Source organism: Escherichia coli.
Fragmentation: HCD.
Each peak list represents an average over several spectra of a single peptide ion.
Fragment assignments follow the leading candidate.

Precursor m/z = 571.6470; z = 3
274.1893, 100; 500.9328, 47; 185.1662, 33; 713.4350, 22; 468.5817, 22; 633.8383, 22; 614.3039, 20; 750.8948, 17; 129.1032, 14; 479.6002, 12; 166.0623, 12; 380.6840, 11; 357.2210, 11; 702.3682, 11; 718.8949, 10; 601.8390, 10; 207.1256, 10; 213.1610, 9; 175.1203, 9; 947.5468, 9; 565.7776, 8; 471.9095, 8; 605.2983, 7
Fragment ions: 175.12 y1; 185.17 a2; 213.16 b2; 274.19 y2; 357.22 y6^2; 468.58 y12^3; 500.93 y13^3; 601.84 y11-CH4SO^2; 633.84 y11^2; 702.37 y12^2; 713.44 y6; 718.89 y13-CH4SO^2; 750.89 y13^2; 947.55 y8
What it could be: {"LVPHATM[Oxidation]PHPVKDVR": 0.99}
Modifications: oxidation on M7
Chemical formula: C76H125N23O20S
Matched intensity: 76%
Cleavages seen: 7 of 14